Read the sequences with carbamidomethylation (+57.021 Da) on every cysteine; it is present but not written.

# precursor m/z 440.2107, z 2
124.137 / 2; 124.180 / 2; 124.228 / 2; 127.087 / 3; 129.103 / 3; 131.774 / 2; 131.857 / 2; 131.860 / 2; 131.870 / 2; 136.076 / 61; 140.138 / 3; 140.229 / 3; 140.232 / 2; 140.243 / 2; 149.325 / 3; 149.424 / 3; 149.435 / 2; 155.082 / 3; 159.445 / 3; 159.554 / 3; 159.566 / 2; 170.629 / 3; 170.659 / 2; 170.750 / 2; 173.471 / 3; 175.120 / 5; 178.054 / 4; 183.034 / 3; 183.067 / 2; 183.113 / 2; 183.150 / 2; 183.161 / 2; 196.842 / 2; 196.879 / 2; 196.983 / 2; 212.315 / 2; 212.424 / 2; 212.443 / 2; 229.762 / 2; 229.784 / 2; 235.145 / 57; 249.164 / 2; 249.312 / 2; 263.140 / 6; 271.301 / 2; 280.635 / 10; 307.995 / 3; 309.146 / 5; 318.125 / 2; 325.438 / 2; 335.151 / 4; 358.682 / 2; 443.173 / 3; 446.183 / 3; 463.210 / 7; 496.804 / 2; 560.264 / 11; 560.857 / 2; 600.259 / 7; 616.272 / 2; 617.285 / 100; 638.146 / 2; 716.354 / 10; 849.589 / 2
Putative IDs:
  YVGPQCR: 99%
Modified residues: only the fixed ones
Molecular formula: C37H58N12O11S
Theoretical neutral mass: 878.4069 Da
Mass error: -0.0 ppm
Bond coverage: 6 of 6
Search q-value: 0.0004
Annotation:
124.137 / 2 = ?; 124.180 / 2 = ?; 124.228 / 2 = ?; 127.087 / 3 = GP-CO internal; 129.103 / 3 = ?; 131.774 / 2 = ?; 131.857 / 2 = ?; 131.860 / 2 = ?; 131.870 / 2 = ?; 136.076 / 61 = Y immonium; 140.138 / 3 = ?; 140.229 / 3 = ?; 140.232 / 2 = ?; 140.243 / 2 = ?; 149.325 / 3 = ?; 149.424 / 3 = ?; 149.435 / 2 = ?; 155.082 / 3 = GP internal; 159.445 / 3 = ?; 159.554 / 3 = ?; 159.566 / 2 = ?; 170.629 / 3 = ?; 170.659 / 2 = ?; 170.750 / 2 = ?; 173.471 / 3 = ?; 175.120 / 5 = y1; 178.054 / 4 = ?; 183.034 / 3 = ?; 183.067 / 2 = ?; 183.113 / 2 = ?; 183.150 / 2 = ?; 183.161 / 2 = ?; 196.842 / 2 = ?; 196.879 / 2 = ?; 196.983 / 2 = ?; 212.315 / 2 = ?; 212.424 / 2 = ?; 212.443 / 2 = ?; 229.762 / 2 = ?; 229.784 / 2 = ?; 235.145 / 57 = a2; 249.164 / 2 = ?; 249.312 / 2 = ?; 263.140 / 6 = b2; 271.301 / 2 = ?; 280.635 / 10 = y4 2+; 307.995 / 3 = ?; 309.146 / 5 = y5 2+; 318.125 / 2 = y2-NH3; 325.438 / 2 = ?; 335.151 / 4 = y2; 358.682 / 2 = y6 2+; 443.173 / 3 = GPQC internal; 446.183 / 3 = y3-NH3; 463.210 / 7 = y3; 496.804 / 2 = ?; 560.264 / 11 = y4; 560.857 / 2 = ?; 600.259 / 7 = y5-NH3; 616.272 / 2 = ?; 617.285 / 100 = y5; 638.146 / 2 = ?; 716.354 / 10 = y6; 849.589 / 2 = ?

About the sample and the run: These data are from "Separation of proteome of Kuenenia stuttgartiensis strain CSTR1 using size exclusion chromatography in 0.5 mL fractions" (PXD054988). The material is from Candidatus Kuenenia stuttgartensis. Digested with trypsin. Run on Orbitrap Fusion, fragmented with HCD.